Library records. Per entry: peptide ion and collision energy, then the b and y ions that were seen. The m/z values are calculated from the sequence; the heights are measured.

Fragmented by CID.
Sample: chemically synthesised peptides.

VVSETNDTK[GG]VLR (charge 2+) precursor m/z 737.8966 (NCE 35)
-----
peak 638.828 100 <y10 2+>
peak 629.409 29 <y4>
peak 959.527 25 <y7>
peak 1060.575 24 <y8>
peak 1276.649 20 <y10>
peak 730.457 15 <y5>
peak 845.484 15 <y6>
peak 387.271 14 <y3>
peak 530.791 14 <y8 2+>
peak 630.309 14 <b6>
peak 688.362 9 <y11 2+>
peak 288.203 8 <y2>
peak 1300.674 8 <b11>
peak 846.384 6 <b8>
peak 1088.522 6 <b9>
peak 1187.590 6 <b10>
peak 595.312 5 <y9 2+>
peak 1189.617 5 <y9>
peak 516.266 3 <b5>
peak 286.176 2 <b3>
peak 415.219 2 <b4>
peak 480.267 2 <y7 2+>
peak 745.336 1 <b7>
-----

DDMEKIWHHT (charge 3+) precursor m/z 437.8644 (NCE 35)
-----
peak 541.266 100 <y8 2+>
peak 475.746 45 <y7 2+>
peak 411.224 22 <y6 2+>
peak 598.779 19 <y9 2+>
peak 231.061 17 <b2>
peak 596.764 16 <b9 2+>
peak 394.183 14 <y3>
peak 580.263 12 <y4>
peak 290.635 7 <y4 2+>
peak 362.102 6 <b3>
peak 257.124 4 <y2>
peak 491.144 4 <b4>
peak 732.323 4 <b6>
peak 347.177 3 <y5 2+>
peak 459.705 3 <b7 2+>
peak 619.239 3 <b5>
peak 693.347 3 <y5>
-----

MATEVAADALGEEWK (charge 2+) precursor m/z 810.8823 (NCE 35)
-----
peak 648.299 100 <y5>
peak 1089.521 76 <y10>
peak 1018.484 56 <y9>
peak 973.466 50 <b10>
peak 947.447 46 <y8>
peak 789.345 31 <b8>
peak 761.383 29 <y6>
peak 591.277 25 <y4>
peak 832.420 24 <y7>
peak 1159.530 24 <b12>
peak 1188.589 21 <y11>
peak 860.382 20 <b9>
peak 1030.487 20 <b11>
peak 462.235 18 <y3>
peak 603.281 16 <b6>
peak 674.318 16 <b7>
peak 1474.652 15 <b14>
peak 532.244 13 <b5>
peak 1288.573 13 <b13>
peak 333.192 12 <y2>
peak 709.844 9 <y13 2+>
peak 433.175 5 <b4>
peak 1317.632 5 <y12>
peak 1418.680 3 <y13>
peak 304.133 2 <b3>
peak 745.362 2 <y14 2+>
peak 509.746 1 <y9 2+>
peak 594.798 1 <y11 2+>
-----

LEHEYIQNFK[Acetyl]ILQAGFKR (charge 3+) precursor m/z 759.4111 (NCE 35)
-----
peak 949.020 100 <y15 2+>
peak 884.499 97 <y14 2+>
peak 1017.550 53 <y16 2+>
peak 819.484 37 <y7>
peak 672.299 33 <b5>
peak 802.967 30 <y13 2+>
peak 578.341 27 <y5>
peak 672.833 27 <b10 2+>
peak 706.399 27 <y6>
peak 746.425 27 <y12 2+>
peak 932.568 27 <y8>
peak 507.304 17 <y4>
peak 729.375 17 <b11 2+>
peak 885.465 17 <b14 2+>
peak 509.235 13 <b4>
peak 625.374 13 <y10 2+>
peak 682.396 13 <y11 2+>
peak 785.383 13 <b6>
peak 1102.673 13 <y9>
peak 380.193 10 <b3>
peak 913.441 10 <b7>
peak 551.840 7 <y9 2+>
peak 587.780 7 <b9 2+>
peak 785.917 7 <b12 2+>
peak 913.975 7 <b15 2+>
peak 1027.484 7 <b8>
peak 1051.557 7 <b17 2+>
peak 1174.553 7 <b9>
peak 1344.658 7 <b10>
peak 303.214 3 <y2>
peak 450.282 3 <y3>
peak 849.946 3 <b13 2+>
peak 987.510 3 <b16 2+>
peak 1082.071 3 <y17 2+>
peak 1457.742 3 <b11>
-----